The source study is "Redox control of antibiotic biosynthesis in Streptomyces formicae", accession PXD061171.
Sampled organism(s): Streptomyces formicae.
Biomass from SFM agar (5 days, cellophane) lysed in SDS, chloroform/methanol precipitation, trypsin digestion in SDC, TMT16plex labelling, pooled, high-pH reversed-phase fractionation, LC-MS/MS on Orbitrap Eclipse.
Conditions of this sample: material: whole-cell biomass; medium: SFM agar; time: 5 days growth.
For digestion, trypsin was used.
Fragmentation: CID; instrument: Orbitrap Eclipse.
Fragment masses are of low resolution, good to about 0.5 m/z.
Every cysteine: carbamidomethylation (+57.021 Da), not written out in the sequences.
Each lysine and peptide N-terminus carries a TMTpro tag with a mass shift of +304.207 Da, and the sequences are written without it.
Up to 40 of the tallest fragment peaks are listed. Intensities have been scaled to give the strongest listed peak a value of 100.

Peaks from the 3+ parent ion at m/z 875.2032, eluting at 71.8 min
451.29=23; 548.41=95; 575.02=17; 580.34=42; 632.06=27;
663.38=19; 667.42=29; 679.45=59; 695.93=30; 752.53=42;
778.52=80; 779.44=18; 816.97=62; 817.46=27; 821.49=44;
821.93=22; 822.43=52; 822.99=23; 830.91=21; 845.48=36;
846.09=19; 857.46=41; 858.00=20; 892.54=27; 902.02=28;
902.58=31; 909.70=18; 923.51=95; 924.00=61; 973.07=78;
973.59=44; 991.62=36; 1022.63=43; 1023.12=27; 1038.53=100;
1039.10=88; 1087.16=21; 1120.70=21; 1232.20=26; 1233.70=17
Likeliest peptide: KQIAVNAGLEGGVVVEK
Confidence: 99%
Modified residues: only the fixed ones; Formula: C99[13C]21H206N24[15N]6O33; Explained intensity: 48%; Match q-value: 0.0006; Source protein: Chaperonin GroEL (groEL, A0A291QB28); Location: 449-465; Specificity: one end was not made by the enzyme; Residues whose order the peaks leave open: K1-V5, G12-V13
Annotated peaks:
451.29=23 [y1]; 548.41=95 [n/a]; 575.02=17 [b5²⁺]; 580.34=42 [y2]; 632.06=27 [b6²⁺];
663.38=19 [n/a]; 667.42=29 [b7²⁺]; 679.45=59 [y3]; 695.93=30 [b8²⁺]; 752.53=42 [b9²⁺];
778.52=80 [y4]; 779.44=18 [y4 13C]; 816.97=62 [b10²⁺]; 817.46=27 [n/a]; 821.49=44 [n/a];
821.93=22 [n/a]; 822.43=52 [n/a]; 822.99=23 [n/a]; 830.91=21 [n/a]; 845.48=36 [b11²⁺];
846.09=19 [n/a]; 857.46=41 [n/a]; 858.00=20 [n/a]; 892.54=27 [n/a]; 902.02=28 [n/a];
902.58=31 [n/a]; 909.70=18 [n/a]; 923.51=95 [b13²⁺]; 924.00=61 [n/a]; 973.07=78 [b14²⁺];
973.59=44 [n/a]; 991.62=36 [y7]; 1022.63=43 [b15²⁺]; 1023.12=27 [n/a]; 1038.53=100 [n/a];
1039.10=88 [n/a]; 1087.16=21 [b16²⁺]; 1120.70=21 [y8]; 1232.20=26 [n/a]; 1233.70=17 [y9]